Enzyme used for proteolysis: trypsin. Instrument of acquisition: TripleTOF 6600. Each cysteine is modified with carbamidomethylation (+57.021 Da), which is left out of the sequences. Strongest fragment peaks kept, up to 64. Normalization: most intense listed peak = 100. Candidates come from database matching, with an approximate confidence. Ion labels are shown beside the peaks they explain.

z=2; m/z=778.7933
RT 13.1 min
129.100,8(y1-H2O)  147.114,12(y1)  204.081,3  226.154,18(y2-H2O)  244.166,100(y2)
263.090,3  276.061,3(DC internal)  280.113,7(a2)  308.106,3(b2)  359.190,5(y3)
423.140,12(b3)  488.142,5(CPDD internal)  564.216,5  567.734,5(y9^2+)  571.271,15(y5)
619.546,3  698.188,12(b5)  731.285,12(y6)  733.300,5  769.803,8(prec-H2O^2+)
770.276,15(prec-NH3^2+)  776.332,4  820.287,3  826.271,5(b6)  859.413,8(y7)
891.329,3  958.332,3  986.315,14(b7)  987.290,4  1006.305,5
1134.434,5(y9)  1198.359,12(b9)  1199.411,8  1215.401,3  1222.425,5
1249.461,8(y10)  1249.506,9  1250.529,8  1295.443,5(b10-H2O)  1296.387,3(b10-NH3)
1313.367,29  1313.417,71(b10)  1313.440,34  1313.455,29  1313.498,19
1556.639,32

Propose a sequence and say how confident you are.
CFDCDKCPDDPK
Estimated probability: 0.99

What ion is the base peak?
For m/z 244.166, the assignment is y2: the last 2 residues (PK), charge 1+.

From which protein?
UPAR/Ly6 domain-containing protein (X801_06676, A0A1S8WSP4), residues 24 to 35.

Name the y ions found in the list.
y1, y2, y3, y5, y6, y7, y9 and y10.

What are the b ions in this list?
b2, b3, b5, b6, b7, b9 and b10.